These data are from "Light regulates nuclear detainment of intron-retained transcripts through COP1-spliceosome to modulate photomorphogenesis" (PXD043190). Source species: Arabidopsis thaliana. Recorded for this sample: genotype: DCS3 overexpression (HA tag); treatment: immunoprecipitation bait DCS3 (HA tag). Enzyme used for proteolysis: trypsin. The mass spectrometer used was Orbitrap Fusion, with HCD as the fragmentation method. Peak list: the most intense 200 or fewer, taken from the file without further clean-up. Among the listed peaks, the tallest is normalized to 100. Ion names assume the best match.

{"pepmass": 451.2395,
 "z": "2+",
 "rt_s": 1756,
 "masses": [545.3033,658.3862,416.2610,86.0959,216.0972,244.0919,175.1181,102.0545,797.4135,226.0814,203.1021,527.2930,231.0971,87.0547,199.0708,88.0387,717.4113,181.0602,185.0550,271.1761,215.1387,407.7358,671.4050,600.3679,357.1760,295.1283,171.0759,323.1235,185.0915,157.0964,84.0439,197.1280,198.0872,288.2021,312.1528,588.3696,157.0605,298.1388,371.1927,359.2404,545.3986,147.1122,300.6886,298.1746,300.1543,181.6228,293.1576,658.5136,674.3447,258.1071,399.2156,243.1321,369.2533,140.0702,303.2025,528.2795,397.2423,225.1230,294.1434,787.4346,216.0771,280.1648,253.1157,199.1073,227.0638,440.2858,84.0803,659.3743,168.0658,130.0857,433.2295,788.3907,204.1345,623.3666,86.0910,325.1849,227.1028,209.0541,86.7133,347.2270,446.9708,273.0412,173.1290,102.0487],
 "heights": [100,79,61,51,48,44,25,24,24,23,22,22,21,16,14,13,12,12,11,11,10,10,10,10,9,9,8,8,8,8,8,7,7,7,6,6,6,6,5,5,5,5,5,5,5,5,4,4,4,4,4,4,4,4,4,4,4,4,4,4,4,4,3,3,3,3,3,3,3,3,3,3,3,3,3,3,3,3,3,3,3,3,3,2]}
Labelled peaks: 545.3033 -> y5 | 658.3862 -> y6 | 416.2610 -> y4 | 86.0959 -> immonium L/I | 216.0972 -> a2 | 244.0919 -> b2 | 175.1181 -> y1 | 102.0545 -> immonium E | 226.0814 -> b2-H2O | 527.2930 -> y5-H2O | 87.0547 -> a1 | 271.1761 -> y2-NH3 | 215.1387 -> internal EI-CO | 357.1760 -> b3 | 84.0439 -> immonium E-H2O | 288.2021 -> y2 | 371.1927 -> internal IEGA | 359.2404 -> y3 | 300.1543 -> internal IEG | 258.1071 -> internal EGA | 243.1321 -> internal EI | 528.2795 -> y5-NH3 | 225.1230 -> internal EI-H2O | 787.4346 -> y7 | 227.0638 -> b2-NH3
Suggested sequence: NEIEGAIR - almost certain
Modified residues: none; Intensity explained: 61%; Bonds covered: 7 of 7; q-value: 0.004; Measured neutral mass: 900.464 Da